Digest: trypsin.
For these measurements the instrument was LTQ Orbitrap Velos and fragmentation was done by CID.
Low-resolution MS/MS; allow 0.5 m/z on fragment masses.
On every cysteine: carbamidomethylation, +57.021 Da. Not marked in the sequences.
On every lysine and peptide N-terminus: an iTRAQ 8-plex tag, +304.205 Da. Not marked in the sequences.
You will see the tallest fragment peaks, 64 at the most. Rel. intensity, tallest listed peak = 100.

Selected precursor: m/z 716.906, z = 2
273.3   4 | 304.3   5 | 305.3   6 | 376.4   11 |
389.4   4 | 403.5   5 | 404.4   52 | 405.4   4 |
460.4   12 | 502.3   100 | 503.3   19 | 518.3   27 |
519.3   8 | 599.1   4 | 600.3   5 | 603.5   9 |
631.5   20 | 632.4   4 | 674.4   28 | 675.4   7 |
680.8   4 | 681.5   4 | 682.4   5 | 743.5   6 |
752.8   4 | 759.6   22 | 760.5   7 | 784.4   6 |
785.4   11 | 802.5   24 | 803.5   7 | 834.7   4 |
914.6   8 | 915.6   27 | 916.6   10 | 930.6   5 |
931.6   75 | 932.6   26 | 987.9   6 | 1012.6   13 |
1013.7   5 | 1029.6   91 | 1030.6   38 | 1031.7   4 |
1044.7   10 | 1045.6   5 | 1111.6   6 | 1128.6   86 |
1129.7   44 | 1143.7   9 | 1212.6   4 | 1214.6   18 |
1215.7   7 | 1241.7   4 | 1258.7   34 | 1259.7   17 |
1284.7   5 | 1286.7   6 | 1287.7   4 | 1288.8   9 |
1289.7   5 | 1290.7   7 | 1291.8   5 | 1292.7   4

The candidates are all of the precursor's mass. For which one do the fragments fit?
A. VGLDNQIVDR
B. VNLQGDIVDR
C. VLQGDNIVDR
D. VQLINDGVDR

The answer is VNLQGDIVDR, option B.

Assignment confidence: 99%
Fragment assignments: 389.4 = y3, 502.3 = y4, 674.4 = y6, 802.5 = y7, 915.6 = y8, 1029.6 = y9, 404.4 = b1, 518.3 = b2, 631.5 = b3, 759.6 = b4, 931.6 = b6, 1044.7 = b7, 1143.7 = b8, 1258.7 = b9, 273.3 = y2-NH3, 600.3 = y5-NH3, 784.4 = y7-H2O, 785.4 = y7-NH3, 1012.6 = y9-NH3, 914.6 = b6-NH3, 1241.7 = b9-NH3, 376.4 = a1, 603.5 = a3, 405.4 = b1+i, 503.3 = y4+i, 519.3 = b2+i, 632.4 = b3+i, 675.4 = y6+i, 760.5 = b4+i, 803.5 = y7+i, 916.6 = y8+i, 932.6 = b6+i, 1013.7 = y9-NH3+i, 1030.6 = y9+i, 1045.6 = b7+i, 1259.7 = b9+i